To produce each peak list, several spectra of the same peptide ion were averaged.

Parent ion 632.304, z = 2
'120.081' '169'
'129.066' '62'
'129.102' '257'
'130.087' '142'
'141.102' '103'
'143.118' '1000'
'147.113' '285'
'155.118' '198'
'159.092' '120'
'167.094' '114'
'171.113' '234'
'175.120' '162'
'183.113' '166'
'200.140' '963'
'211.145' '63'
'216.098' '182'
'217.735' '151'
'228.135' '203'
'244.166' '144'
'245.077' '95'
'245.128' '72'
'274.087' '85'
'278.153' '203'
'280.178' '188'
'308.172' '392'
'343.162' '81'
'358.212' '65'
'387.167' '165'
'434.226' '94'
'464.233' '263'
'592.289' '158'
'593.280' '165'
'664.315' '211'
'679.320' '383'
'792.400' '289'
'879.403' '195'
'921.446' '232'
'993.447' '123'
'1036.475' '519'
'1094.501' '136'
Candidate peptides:
* NIDELSGC[+57.0215]ISR [near certain]
Mods: carbamidomethylation on C8; Calculated monoisotopic mass: 1262.5925 Da; Explained intensity: 35%
Peak labels:
'120.081' '169' [unknown]
'129.066' '62' [unknown]
'129.102' '257' [unknown]
'130.087' '142' [unknown]
'141.102' '103' [unknown]
'143.118' '1000' [unknown]
'147.113' '285' [unknown]
'155.118' '198' [unknown]
'159.092' '120' [unknown]
'167.094' '114' [unknown]
'171.113' '234' [unknown]
'175.120' '162' [y1]
'183.113' '166' [unknown]
'200.140' '963' [a2]
'211.145' '63' [unknown]
'216.098' '182' [unknown]
'217.735' '151' [unknown]
'228.135' '203' [b2]
'244.166' '144' [unknown]
'245.077' '95' [unknown]
'245.128' '72' [y2-NH3]
'274.087' '85' [unknown]
'278.153' '203' [unknown]
'280.178' '188' [unknown]
'308.172' '392' [unknown]
'343.162' '81' [b3]
'358.212' '65' [y3-NH3]
'387.167' '165' [unknown]
'434.226' '94' [unknown]
'464.233' '263' [unknown]
'592.289' '158' [y5]
'593.280' '165' [unknown]
'664.315' '211' [unknown]
'679.320' '383' [y6]
'792.400' '289' [y7]
'879.403' '195' [unknown]
'921.446' '232' [y8]
'993.447' '123' [unknown]
'1036.475' '519' [y9]
'1094.501' '136' [unknown]

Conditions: The sample was prepared from Escherichia coli. Fragment ions were generated by HCD.